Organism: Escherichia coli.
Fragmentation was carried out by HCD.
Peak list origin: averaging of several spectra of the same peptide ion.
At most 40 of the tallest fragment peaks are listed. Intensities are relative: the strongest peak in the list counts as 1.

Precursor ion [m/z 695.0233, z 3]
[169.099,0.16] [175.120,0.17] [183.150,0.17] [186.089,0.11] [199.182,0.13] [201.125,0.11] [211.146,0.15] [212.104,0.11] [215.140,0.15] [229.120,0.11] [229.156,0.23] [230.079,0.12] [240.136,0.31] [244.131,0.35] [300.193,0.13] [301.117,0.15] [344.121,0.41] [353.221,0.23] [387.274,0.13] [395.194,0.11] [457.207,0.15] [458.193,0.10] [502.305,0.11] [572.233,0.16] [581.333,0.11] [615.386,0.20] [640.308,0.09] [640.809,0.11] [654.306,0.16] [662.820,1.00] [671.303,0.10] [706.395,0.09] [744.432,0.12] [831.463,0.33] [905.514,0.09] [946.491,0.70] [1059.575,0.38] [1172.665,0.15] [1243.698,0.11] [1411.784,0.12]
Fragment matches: y1 +R = 175.120 | y3 +VL = 387.274 | y4 +D = 502.305 | y5 +I = 615.386 | y6 +E = 744.432 | y7 +S = 831.463 | y8 +D = 946.491 | y9 +I = 1059.575 | y10 +L = 1172.665 | y11 +A = 1243.698 | y13 +PA = 1411.784 | y13(2+) = 706.395 | b2 +AN = 186.089 | b4 +D(+43.99)I = 458.193 | internal PAA = 240.136 | internal PAAL = 353.221 | internal PAALID = 581.333
Top candidate: AND(+43.99)IDVPAALIDSEIDVLR (prob. 99%)
Molecular formula: C89H147N23O34; Share of listed intensity explained: 44%; Protein: Trigger factor (tig, P0A850); Location: 297-315; Organism: Escherichia coli; Order not shown by the fragments: A1-N2, D3-I4, D5-V6, P7-A8, V17-L18